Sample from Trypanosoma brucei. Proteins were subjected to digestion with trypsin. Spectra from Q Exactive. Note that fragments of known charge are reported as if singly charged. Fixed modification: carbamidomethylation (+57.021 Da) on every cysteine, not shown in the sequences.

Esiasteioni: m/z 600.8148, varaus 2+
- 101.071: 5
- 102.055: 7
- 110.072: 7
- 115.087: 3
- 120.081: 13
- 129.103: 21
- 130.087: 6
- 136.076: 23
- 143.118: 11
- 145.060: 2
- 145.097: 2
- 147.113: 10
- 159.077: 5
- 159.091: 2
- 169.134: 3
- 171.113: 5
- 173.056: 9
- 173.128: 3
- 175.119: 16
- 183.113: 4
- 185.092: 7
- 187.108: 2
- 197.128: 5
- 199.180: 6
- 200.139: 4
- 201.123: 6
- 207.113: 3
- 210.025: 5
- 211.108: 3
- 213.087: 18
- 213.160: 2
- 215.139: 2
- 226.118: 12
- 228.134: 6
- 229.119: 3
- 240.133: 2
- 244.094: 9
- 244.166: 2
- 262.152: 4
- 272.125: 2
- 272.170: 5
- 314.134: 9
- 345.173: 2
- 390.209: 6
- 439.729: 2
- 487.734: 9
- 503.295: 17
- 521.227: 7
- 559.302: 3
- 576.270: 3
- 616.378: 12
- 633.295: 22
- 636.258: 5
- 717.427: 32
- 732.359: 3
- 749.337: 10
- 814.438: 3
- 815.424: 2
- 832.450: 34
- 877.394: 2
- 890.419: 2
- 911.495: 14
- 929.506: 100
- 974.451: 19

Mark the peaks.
[(175.12, "y1 +R"), (390.21, "y3 +NT"), (503.30, "y4 +L"), (616.38, "y5 +L"), (717.43, "y6 +T"), (832.45, "y7 +D"), (929.51, "y8 +P"), (173.06, "b2 +GD"), (272.13, "b3 +V"), (814.44, "y7-H2O"), (815.42, "y7-NH3"), (911.50, "y8-H2O"), (145.06, "a2"), (169.13, "int VP-CO"), (185.09, "int PD-CO"), (197.13, "int VP"), (200.14, "int LN-CO"), (213.09, "int PD"), (215.14, "int TL"), (228.13, "int LN"), (314.13, "int PDT")]

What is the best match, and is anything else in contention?
GDVPDTLLNTR 99%

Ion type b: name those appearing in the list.
b2 and b3.

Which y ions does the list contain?
y1, y3, y4, y5, y6, y7 and y8.

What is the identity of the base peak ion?
The peak at m/z 929.506 belongs to y8, i.e. the last 8 residues (PDTLLNTR), charge 1+.

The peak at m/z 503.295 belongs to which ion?
m/z 503.295 is y4: the last 4 residues (LNTR), charge 1+.